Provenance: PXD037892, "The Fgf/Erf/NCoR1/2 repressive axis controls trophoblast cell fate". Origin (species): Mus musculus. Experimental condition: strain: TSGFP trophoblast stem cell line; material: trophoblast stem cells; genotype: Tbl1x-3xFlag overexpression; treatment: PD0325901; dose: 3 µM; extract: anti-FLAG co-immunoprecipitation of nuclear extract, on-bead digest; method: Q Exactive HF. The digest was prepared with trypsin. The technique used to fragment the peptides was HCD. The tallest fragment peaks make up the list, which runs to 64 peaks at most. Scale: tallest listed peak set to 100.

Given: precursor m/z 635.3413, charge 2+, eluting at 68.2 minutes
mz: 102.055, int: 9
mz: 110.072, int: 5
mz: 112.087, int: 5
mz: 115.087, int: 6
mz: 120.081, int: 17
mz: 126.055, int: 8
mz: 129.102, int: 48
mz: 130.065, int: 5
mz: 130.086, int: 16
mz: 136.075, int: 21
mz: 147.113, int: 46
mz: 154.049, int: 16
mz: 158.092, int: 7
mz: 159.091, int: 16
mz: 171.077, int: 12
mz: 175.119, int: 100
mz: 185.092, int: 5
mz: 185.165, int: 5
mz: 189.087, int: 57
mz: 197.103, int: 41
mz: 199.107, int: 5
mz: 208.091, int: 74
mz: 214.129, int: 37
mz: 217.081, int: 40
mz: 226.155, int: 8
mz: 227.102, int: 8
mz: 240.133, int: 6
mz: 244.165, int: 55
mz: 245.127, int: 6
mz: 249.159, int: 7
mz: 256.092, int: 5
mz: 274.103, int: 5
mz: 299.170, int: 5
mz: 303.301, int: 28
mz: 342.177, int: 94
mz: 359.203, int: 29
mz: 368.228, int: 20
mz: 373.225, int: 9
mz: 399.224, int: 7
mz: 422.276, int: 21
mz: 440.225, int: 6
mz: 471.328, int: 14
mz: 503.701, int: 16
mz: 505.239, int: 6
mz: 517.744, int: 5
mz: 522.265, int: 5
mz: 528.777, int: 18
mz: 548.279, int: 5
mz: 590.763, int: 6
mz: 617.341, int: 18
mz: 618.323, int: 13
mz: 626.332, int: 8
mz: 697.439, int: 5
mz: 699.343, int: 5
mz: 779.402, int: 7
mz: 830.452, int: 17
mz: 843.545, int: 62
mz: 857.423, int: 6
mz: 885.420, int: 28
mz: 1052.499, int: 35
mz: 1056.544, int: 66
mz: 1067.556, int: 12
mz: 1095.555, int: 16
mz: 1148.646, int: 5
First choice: GRPETSAWPLR, probable
Mods: none
Formula: C56H88N18O16
Theoretical neutral mass: 1268.6626 Da
Matched intensity: 32%
Bond coverage: 5 of 10
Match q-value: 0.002
Protein match: Zinc finger and BTB domain containing 10 (Zbtb10, E9Q8X5)
Location: 136-146
Organism: Mus musculus
Residues the ladder does not order: G1-R2, P3-E4, T5-A7, P9-L10
Interpreted peaks:
mz: 102.055, int: 9 E immonium
mz: 110.072, int: 5 ?
mz: 112.087, int: 5 R-NH3 immonium
mz: 115.087, int: 6 ?
mz: 120.081, int: 17 ?
mz: 126.055, int: 8 ?
mz: 129.102, int: 48 ?
mz: 130.065, int: 5 ?
mz: 130.086, int: 16 ?
mz: 136.075, int: 21 ?
mz: 147.113, int: 46 ?
mz: 154.049, int: 16 ?
mz: 158.092, int: 7 y1-NH3
mz: 159.091, int: 16 W immonium
mz: 171.077, int: 12 ?
mz: 175.119, int: 100 y1
mz: 185.092, int: 5 ?
mz: 185.165, int: 5 ?
mz: 189.087, int: 57 ?
mz: 197.103, int: 41 b2-NH3
mz: 199.107, int: 5 ?
mz: 208.091, int: 74 ?
mz: 214.129, int: 37 b2
mz: 217.081, int: 40 ?
mz: 226.155, int: 8 ?
mz: 227.102, int: 8 ?
mz: 240.133, int: 6 ?
mz: 244.165, int: 55 ?
mz: 245.127, int: 6 ?
mz: 249.159, int: 7 ?
mz: 256.092, int: 5 ?
mz: 274.103, int: 5 ?
mz: 299.170, int: 5 ?
mz: 303.301, int: 28 ?
mz: 342.177, int: 94 ?
mz: 359.203, int: 29 ?
mz: 368.228, int: 20 y3-NH3
mz: 373.225, int: 9 ?
mz: 399.224, int: 7 ?
mz: 422.276, int: 21 ?
mz: 440.225, int: 6 b4
mz: 471.328, int: 14 ?
mz: 503.701, int: 16 ?
mz: 505.239, int: 6 ?
mz: 517.744, int: 5 ?
mz: 522.265, int: 5 ?
mz: 528.777, int: 18 y9++
mz: 548.279, int: 5 b10++
mz: 590.763, int: 6 ?
mz: 617.341, int: 18 ?
mz: 618.323, int: 13 ?
mz: 626.332, int: 8 precursor-H2O++
mz: 697.439, int: 5 ?
mz: 699.343, int: 5 b7
mz: 779.402, int: 7 ?
mz: 830.452, int: 17 y7
mz: 843.545, int: 62 ?
mz: 857.423, int: 6 a8
mz: 885.420, int: 28 b8
mz: 1052.499, int: 35 ?
mz: 1056.544, int: 66 y9
mz: 1067.556, int: 12 a10
mz: 1095.555, int: 16 b10
mz: 1148.646, int: 5 ?